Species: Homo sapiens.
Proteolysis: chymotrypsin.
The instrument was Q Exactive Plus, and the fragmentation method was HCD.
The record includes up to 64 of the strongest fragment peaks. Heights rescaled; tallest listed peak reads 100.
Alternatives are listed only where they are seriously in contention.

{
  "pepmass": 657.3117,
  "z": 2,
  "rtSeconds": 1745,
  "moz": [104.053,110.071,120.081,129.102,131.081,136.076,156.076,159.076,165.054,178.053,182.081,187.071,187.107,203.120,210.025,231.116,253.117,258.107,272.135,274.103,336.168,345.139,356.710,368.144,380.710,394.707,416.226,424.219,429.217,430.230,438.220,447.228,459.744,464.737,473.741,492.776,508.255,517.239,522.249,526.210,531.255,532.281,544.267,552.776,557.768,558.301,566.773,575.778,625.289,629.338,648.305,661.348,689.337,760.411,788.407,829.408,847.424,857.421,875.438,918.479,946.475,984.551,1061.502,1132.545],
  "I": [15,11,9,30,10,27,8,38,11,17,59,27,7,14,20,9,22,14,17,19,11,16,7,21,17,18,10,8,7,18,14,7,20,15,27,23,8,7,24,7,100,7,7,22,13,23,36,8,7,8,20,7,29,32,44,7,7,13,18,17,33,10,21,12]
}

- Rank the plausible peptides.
  RDGTKMVSADAY 0.99

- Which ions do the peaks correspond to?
  Imm-M (104.053), internal GT-CO (131.081), Imm-Y (136.076), internal GT (159.076), y(1) (182.081), internal AD (187.071), internal VS (187.107), internal MV-CO (203.120), internal MV (231.116), y(2) (253.117), internal ADA (258.107), b(2) (272.135), internal DGT (274.103), b(6)-H2O 2+ (336.168), internal SADA (345.139), y(3) (368.144), b(7) 2+ (394.707), b(8)-H2O 2+ (429.217), b(8) 2+ (438.220), b(9)-H2O 2+ (464.737), b(9) 2+ (473.741), b(10)-H2O 2+ (522.249), y(5) (526.210), b(10) 2+ (531.255), b(11)-H2O 2+ (557.768), b(5) (558.301), b(11) 2+ (566.773), precursor-H2O 2+ (648.305), a(6) (661.348), b(6) (689.337), a(7) (760.411), b(7) (788.407), b(8)-H2O (857.421), b(8) (875.438), a(9) (918.479), b(9) (946.475), b(10) (1061.502), b(11) (1132.545)

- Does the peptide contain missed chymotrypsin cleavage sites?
  There are none.

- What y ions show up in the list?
  y1, y2, y3 and y5.